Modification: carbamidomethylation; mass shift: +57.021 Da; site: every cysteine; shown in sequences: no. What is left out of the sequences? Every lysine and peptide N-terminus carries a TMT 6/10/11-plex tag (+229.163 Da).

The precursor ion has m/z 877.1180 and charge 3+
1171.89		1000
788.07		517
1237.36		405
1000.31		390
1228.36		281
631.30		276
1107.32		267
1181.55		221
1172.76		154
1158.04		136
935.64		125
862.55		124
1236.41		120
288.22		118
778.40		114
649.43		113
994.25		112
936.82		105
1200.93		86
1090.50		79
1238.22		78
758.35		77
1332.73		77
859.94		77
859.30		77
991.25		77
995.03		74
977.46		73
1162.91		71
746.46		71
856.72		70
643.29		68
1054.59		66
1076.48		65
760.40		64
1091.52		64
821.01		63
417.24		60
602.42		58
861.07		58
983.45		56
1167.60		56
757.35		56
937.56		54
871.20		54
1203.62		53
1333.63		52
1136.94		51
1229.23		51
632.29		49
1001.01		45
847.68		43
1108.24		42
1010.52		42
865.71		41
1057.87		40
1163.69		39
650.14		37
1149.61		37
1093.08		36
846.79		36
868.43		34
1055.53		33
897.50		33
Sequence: GAGTDEGCLIEILASRNPEEIR
Chance of being right: 99%
Runners-up: none found
Formula: C107[13C]4H186N31[15N]O39S
Bond coverage: 11 of 21
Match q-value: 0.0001
Protein match: Annexin A4 (Anxa4, P55260)
Neutral mass: 2628.332 Da
Interpreted peaks: 288.22 y2 | 417.24 y3 | 643.29 y5 | 757.35 y6 | 649.43 y11++ | 935.64 y16++ | 1000.31 y17++ | 631.30 b5 | 760.40 b6 | 977.46 b8 | 1090.50 b9 | 1203.62 b10 | 1332.73 b11 | 994.25 b17++ | 1107.32 b19++ | 1228.36 b21++ | 983.45 y8-NH3 | 1054.59 y9-NH3 | 1167.60 y10-NH3 | 1171.89 b20++ or y21++ | 632.29 b5 13C | 1055.53 y9-NH3 13C | 1091.52 b9 13C | 1333.63 b11 13C

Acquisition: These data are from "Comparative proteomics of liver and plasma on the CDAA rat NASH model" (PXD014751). The biological source of the sample is Rattus norvegicus. Sample details: strain: Han Wistar (RjHan:WI); time: 12 weeks on diet; diet: CDAA and CSAA animals mixed in one TMT plex. Proteins were cut into peptides with trypsin. Mass spectrometer: Orbitrap Fusion Lumos. Fragmentation method: CID. MS2 resolution: low (0.5 m/z tolerance).